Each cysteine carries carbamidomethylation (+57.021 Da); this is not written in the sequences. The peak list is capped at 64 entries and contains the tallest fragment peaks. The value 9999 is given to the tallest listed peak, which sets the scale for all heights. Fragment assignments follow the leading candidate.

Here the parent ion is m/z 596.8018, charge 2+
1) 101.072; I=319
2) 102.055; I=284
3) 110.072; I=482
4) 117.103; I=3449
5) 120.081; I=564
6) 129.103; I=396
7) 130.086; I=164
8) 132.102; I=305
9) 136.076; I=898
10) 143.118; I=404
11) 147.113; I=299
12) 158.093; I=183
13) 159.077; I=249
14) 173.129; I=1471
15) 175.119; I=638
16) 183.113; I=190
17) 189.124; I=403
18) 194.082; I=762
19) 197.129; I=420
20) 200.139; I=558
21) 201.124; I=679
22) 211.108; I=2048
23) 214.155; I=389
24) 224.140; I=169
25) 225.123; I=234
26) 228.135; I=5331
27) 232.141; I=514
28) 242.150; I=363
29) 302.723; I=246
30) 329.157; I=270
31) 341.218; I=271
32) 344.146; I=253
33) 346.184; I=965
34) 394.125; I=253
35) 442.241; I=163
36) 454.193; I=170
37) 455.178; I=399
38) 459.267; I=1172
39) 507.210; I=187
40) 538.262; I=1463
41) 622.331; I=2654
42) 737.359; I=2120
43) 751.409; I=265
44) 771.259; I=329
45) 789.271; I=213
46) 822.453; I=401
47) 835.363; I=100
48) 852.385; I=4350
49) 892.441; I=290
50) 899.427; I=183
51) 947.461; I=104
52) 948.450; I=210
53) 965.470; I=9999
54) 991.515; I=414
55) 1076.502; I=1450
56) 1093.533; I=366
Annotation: 101.07 (Q immonium); 136.08 (Y immonium); 158.09 (y1-NH3+); 175.12 (y1+); 200.14 (a2+); 211.11 (b2-NH3+); 214.16 (internal QL-CO); 228.14 (b2+); 232.14 (y2+); 242.15 (internal QL); 329.16 (y3-NH3+); 341.22 (b3+); 344.15 (internal LDD); 346.18 (y3+); 394.13 (internal DDY); 442.24 (y4-NH3+); 459.27 (y4+); 507.21 (internal LDDY); 538.26 (y9-H2O++); 622.33 (y5+); 737.36 (y6+); 835.36 (y7-NH3+); 852.39 (y7+); 947.46 (y8-H2O+); 948.45 (y8-NH3+); 965.47 (y8+); 1076.50 (y9-NH3+); 1093.53 (y9+)
Sequences that fit:
1. VQLDDYLNGR, 99%
PTMs: none | Formula: C51H81N15O18 | Theoretical neutral mass: 1191.5884 Da | Error: +0.5 ppm | Explained intensity: 73% | Cleavages seen: 9 of 9 | Measured neutral mass: 1191.589 Da | Residues the ladder does not order: none

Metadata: The biological source of the sample is Homo sapiens. Conditions of this sample: material: saliva; clinical group: healthy; fraction: 1. Fragmentation | HCD.